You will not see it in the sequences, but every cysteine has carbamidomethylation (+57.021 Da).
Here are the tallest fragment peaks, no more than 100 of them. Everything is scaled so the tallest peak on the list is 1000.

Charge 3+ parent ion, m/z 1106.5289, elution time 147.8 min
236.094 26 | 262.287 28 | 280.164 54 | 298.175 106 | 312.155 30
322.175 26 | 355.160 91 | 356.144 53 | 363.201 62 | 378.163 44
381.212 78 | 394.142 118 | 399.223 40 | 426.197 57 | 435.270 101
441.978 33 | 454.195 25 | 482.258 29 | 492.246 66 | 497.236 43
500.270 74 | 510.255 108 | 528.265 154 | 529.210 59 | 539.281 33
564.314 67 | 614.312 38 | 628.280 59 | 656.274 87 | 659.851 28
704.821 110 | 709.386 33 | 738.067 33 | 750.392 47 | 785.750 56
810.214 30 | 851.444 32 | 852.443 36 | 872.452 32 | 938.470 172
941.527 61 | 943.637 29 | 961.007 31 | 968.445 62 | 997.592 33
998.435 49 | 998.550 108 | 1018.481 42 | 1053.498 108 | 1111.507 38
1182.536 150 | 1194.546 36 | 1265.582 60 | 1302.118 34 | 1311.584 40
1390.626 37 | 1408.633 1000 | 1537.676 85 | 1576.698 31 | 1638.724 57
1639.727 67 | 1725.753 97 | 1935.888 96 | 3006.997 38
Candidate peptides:
1. MFDYVINDLTAVPISTEPEEDSTWEFLR - 0.99
Mods: none; Chemical formula: C150H221N33O50S; Monoisotopic mass: 3316.5486 Da; Error: +4.9 ppm; Share of listed intensity explained: 67%; Bonds covered: 17 of 27; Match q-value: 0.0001
Matched peaks:
* 280.164 = int. PIS-H2O
* 298.175 = int. PIS
* 356.144 = int. EPE
* 378.163 = int. DYV
* 394.142 = b3
* 399.223 = int. PIST
* 435.270 = y3
* 528.265 = int. PISTE
* 564.314 = y4
* 628.280 = a5
* 656.274 = b5
* 704.821 = y11(2+)
* 750.392 = y5
* 851.444 = y6
* 938.470 = y7
* 968.445 = y16(2+)
* 998.435 = b8
* 1053.498 = y8
* 1111.507 = b9
* 1182.536 = y9
* 1194.546 = b10-H2O
* 1265.582 = b11-H2O
* 1311.584 = y10
* 1390.626 = y11-H2O
* 1408.633 = y11
* 1537.676 = y12
* 1638.724 = y13
* 1639.727 = y13+i
* 1725.753 = y14
* 1935.888 = y16

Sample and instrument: The sample was obtained from Sparus aurata. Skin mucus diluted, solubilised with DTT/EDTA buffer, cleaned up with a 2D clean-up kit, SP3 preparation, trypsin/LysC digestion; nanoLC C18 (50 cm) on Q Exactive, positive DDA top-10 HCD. Sample details: material: skin mucus; treatment: hypoxia. Proteolysis: trypsin. Spectra from Q Exactive.